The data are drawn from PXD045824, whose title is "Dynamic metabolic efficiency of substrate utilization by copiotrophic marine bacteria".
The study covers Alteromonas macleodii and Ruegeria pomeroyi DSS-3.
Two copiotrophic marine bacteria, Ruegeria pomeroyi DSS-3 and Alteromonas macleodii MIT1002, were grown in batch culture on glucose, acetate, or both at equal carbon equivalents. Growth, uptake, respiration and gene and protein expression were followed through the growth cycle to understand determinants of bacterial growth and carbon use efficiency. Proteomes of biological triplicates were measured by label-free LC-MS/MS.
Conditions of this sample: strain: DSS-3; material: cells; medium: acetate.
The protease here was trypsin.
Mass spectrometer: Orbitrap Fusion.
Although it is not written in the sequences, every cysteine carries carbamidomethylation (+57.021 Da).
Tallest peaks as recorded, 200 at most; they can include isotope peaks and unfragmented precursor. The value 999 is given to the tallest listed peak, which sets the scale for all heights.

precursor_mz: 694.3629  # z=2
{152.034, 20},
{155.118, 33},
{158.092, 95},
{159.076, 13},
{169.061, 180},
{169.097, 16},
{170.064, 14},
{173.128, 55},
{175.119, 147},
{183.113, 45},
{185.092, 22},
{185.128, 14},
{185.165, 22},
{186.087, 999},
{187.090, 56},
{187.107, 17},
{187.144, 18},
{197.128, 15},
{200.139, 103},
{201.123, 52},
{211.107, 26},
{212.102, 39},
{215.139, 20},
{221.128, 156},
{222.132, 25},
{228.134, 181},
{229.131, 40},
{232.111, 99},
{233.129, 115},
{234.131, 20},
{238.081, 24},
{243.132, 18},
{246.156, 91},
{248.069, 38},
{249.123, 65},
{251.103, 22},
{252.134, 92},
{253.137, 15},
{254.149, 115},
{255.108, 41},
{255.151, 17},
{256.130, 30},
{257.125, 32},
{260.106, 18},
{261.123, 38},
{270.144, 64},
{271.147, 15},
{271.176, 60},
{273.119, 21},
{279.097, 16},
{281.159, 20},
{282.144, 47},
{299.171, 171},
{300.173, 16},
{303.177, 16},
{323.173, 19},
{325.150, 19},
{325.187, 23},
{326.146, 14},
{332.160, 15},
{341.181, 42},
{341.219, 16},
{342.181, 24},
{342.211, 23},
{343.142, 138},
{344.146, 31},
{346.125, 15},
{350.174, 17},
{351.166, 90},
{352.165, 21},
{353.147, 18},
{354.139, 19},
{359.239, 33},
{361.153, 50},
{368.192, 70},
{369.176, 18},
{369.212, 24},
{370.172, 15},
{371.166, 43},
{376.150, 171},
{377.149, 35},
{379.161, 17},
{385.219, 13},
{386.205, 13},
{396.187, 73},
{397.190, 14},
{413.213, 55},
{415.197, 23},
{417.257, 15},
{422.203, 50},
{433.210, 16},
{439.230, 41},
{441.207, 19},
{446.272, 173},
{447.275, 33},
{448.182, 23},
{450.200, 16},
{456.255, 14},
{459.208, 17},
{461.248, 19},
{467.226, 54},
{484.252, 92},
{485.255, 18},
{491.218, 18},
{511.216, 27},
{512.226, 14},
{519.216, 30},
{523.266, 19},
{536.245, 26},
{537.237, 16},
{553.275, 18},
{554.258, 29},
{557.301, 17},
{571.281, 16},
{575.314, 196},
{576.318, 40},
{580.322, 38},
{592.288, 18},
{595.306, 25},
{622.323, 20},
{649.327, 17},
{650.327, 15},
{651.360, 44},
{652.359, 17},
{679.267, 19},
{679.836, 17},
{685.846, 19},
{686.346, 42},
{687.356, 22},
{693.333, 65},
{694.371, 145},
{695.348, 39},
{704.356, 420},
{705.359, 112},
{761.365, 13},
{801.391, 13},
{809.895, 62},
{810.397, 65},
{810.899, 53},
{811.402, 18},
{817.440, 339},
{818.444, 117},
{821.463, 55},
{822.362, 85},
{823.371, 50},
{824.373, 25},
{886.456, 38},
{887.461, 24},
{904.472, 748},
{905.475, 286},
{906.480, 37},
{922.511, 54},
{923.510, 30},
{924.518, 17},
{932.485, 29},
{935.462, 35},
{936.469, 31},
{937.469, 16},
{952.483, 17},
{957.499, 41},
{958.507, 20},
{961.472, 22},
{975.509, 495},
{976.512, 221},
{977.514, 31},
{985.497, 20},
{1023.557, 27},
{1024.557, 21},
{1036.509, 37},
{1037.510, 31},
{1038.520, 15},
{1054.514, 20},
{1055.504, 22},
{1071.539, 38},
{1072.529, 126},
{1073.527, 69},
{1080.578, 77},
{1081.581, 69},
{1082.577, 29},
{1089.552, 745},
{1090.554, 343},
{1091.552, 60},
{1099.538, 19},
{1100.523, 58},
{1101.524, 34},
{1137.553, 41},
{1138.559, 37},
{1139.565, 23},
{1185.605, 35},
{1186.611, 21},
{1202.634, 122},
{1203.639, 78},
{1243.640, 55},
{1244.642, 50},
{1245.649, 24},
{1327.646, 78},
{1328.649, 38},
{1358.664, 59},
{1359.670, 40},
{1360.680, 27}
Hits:
1. ANINASIEESIAR | secure, 99%
Theoretical neutral mass: 1386.7103 Da
Matched intensity: 63%
Bonds covered: 11 of 12
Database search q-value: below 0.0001
Organism: Ruegeria pomeroyi
Explained peaks:
158.092 → a2
159.076 → internal AS
169.061 → b2-NH3
170.064 → b2-NH3+i
173.128 → internal SI-CO
175.119 → y1
183.113 → internal SI-H2O
185.128 → internal IA
186.087 → b2
187.090 → b2+i
200.139 → internal NI-CO
201.123 → internal SI
215.139 → internal IE-CO
228.134 → internal NI
229.131 → y2-NH3
243.132 → internal IE
246.156 → y2
255.108 → internal NAS-H2O
271.176 → a3
273.119 → internal NAS
281.159 → b3-H2O
282.144 → b3-NH3
299.171 → b3
300.173 → b3+i
342.211 → y3-NH3
346.125 → internal EES
359.239 → y3
385.219 → a4
386.205 → internal INAS
396.187 → b4-NH3
397.190 → b4-NH3+i
413.213 → b4
446.272 → y4
447.275 → y4+i
456.255 → a5
459.208 → internal SIEE
467.226 → b5-NH3
484.252 → b5
485.255 → b5+i
553.275 → b6-H2O
554.258 → b6-NH3
557.301 → y5-H2O
571.281 → b6
575.314 → y5
576.318 → y5+i
685.846 → prec-NH3^2
686.346 → y6-H2O
704.356 → y6
705.359 → y6+i
817.440 → y7
818.444 → y7+i
886.456 → y8-H2O
887.461 → y8-H2O+i
904.472 → y8
905.475 → y8+i
906.480 → y8+2i
957.499 → y9-H2O
958.507 → y9-H2O+i
975.509 → y9
976.512 → y9+i
977.514 → y9+2i
1071.539 → y10-H2O
1072.529 → y10-NH3
1073.527 → y10-NH3+i
1089.552 → y10
1090.554 → y10+i
1091.552 → y10+2i
1185.605 → y11-NH3
1186.611 → y11-NH3+i
1202.634 → y11
1203.639 → y11+i
Another precursor seems to contribute: TFTTIETMTNAR (2+, m/z 693.34): b2 249.123, b3 350.174, y4 461.248, y5 592.288, y6 693.333, y8 935.462, y9 1036.509, y10 1137.553